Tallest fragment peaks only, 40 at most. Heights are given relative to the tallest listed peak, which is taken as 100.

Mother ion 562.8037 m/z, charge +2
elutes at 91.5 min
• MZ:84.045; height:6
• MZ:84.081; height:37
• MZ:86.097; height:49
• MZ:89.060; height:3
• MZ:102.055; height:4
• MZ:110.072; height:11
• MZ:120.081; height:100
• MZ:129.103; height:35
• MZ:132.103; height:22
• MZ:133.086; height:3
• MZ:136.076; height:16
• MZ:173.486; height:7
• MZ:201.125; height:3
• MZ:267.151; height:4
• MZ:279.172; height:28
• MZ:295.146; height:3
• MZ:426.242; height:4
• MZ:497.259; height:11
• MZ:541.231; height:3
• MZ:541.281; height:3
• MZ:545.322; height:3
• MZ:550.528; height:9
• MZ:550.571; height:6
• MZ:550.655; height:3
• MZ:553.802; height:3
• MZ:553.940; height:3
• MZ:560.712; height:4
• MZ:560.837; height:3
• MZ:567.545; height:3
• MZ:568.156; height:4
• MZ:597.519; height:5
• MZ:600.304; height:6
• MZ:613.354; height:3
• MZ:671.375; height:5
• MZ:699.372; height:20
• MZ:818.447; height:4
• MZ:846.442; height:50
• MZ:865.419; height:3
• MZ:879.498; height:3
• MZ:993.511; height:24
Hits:
1) KLGDGEVFFL - 90%
Elemental formula: C54H81N11O15 | Precursor error: +1.3 ppm | Intensity explained: 75% | Bonds covered: 4 of 9 | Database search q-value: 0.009 | Neutral mass: 1123.593 Da | Order not fixed by the main ion series: K1-E6
Assigned peaks:
• MZ:84.045; height:6; id:immonium E-H2O
• MZ:84.081; height:37; id:immonium K-NH3
• MZ:86.097; height:49; id:immonium L/I
• MZ:89.060; height:3; id:unassigned
• MZ:102.055; height:4; id:immonium E
• MZ:110.072; height:11; id:unassigned
• MZ:120.081; height:100; id:immonium F
• MZ:129.103; height:35; id:unassigned
• MZ:132.103; height:22; id:y1
• MZ:133.086; height:3; id:unassigned
• MZ:136.076; height:16; id:unassigned
• MZ:173.486; height:7; id:unassigned
• MZ:201.125; height:3; id:unassigned
• MZ:267.151; height:4; id:int(FF-CO)
• MZ:279.172; height:28; id:y2
• MZ:295.146; height:3; id:int(FF)
• MZ:426.242; height:4; id:y3
• MZ:497.259; height:11; id:b9 2+
• MZ:541.231; height:3; id:unassigned
• MZ:541.281; height:3; id:unassigned
• MZ:545.322; height:3; id:unassigned
• MZ:550.528; height:9; id:unassigned
• MZ:550.571; height:6; id:unassigned
• MZ:550.655; height:3; id:unassigned
• MZ:553.802; height:3; id:prec-H2O 2+
• MZ:553.940; height:3; id:unassigned
• MZ:560.712; height:4; id:unassigned
• MZ:560.837; height:3; id:unassigned
• MZ:567.545; height:3; id:unassigned
• MZ:568.156; height:4; id:unassigned
• MZ:597.519; height:5; id:unassigned
• MZ:600.304; height:6; id:b6
• MZ:613.354; height:3; id:unassigned
• MZ:671.375; height:5; id:a7
• MZ:699.372; height:20; id:b7
• MZ:818.447; height:4; id:a8
• MZ:846.442; height:50; id:b8
• MZ:865.419; height:3; id:y8-H2O
• MZ:879.498; height:3; id:unassigned
• MZ:993.511; height:24; id:b9

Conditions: The sample under study is from Homo sapiens. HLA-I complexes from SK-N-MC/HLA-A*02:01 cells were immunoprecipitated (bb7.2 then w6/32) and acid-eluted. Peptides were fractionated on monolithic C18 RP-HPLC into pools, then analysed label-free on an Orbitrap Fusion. Sample details: run type: fraction series; strain: SK-N-MC expressing HLA-A*02:01; material: cells; health: Ewing sarcoma; treatment: interferon gamma; dose: 100 IU/mL; time: 24 h; extract: HLA class I peptides (bb7.2 immunoprecipitation); fraction: 6. No protease step here; the peptides were measured undigested. The fragmentation method was HCD, and the measurements were made on Orbitrap Fusion.